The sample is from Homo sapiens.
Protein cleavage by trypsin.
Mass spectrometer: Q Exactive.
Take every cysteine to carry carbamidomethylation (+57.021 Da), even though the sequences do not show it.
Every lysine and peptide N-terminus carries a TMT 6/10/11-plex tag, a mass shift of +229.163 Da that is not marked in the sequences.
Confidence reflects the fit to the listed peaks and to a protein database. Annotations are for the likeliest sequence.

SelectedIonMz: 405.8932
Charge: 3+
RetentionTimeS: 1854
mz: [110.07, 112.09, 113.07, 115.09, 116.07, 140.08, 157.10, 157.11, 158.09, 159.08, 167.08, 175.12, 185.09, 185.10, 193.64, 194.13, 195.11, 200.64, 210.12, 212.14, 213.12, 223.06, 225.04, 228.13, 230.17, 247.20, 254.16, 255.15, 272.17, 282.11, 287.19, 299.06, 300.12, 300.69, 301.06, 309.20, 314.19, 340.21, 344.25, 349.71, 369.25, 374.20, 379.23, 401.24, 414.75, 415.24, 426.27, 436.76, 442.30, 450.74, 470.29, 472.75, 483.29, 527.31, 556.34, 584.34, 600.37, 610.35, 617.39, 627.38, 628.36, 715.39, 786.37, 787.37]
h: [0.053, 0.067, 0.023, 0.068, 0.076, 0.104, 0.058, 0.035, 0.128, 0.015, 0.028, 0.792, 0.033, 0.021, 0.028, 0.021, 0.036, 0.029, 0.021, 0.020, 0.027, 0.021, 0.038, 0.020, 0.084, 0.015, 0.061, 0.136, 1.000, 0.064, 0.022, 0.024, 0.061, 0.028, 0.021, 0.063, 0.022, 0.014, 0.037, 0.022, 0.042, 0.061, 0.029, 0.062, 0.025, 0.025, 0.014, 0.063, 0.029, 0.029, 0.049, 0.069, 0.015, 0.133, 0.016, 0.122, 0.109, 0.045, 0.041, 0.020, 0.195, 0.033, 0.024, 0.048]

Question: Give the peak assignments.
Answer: y(1) 175.12, y(2) 272.17, b(1)²⁺ 193.64, b(6)²⁺ 415.24, b(7)²⁺ 472.75, y(1)-H2O 157.11, y(1)-NH3 158.09, y(2)-H2O 254.16, y(2)-NH3 255.15, b(2)-NH3 470.29, b(3)-NH3 527.31, b(4)-H2O 627.38, b(4)-NH3 628.36, b(4)-H2O²⁺ 314.19, int(PS-CO) 157.10, int(TG) 159.08, int(PS-H2O) 167.08, int(PS) 185.09, int(PSD-H2O) 282.11, int(PSD) 300.12, imm R-NH3 112.09, intact tag 230.17

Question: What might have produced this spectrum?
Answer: RTGTPSDPR
ID confidence: 0.99

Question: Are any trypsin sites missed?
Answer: Missed sites: 1, after R1.

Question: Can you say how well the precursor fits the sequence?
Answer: By calculation the m/z is 405.8930, which means an error of +0.6 ppm.

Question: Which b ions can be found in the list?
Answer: b1, b6 and b7.

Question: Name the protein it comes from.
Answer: Catenin delta-1 (CTNND1, O60716), residues 307 to 315.